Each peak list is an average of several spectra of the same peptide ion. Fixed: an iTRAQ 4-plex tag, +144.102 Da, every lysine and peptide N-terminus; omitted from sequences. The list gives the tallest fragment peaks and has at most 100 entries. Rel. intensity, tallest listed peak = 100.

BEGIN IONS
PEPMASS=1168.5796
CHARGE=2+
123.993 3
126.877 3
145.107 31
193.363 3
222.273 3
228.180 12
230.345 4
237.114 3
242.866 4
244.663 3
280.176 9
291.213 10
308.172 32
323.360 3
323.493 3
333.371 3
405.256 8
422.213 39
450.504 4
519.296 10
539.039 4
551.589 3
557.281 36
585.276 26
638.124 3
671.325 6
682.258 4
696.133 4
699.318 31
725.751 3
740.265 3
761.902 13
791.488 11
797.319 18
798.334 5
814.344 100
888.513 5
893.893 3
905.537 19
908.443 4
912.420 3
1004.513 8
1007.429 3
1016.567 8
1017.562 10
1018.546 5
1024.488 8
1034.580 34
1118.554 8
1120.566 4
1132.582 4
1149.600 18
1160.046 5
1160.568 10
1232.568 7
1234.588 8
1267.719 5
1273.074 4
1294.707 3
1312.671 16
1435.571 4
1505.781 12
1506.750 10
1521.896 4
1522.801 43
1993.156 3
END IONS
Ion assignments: tag ion = 145.11, a1 = 280.18, y1 = 291.21, b1 = 308.17, y2 = 405.26, b2 = 422.21, y3 = 519.30, a3 = 557.28, b3 = 585.28, a4 = 671.33, b4 = 699.32, y10^2 = 761.90, y4 = 791.49, b5-17 = 797.32, b5-17 iso1 = 798.33, b5 = 814.34, y5-17 = 888.51, y5 = 905.54, y6-18 = 1016.57, y6-17 = 1017.56, b7 = 1024.49, y6 = 1034.58, y7-17 = 1132.58, y7 = 1149.60, parent-17^2 = 1160.05, y8 = 1312.67, y10-17 = 1505.78, y10 = 1522.80
Interpretation: YNYNDPIYDENKNNK [very strong, 99%]

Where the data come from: The sample was prepared from Plasmodium falciparum. Precursor fragmentation: HCD.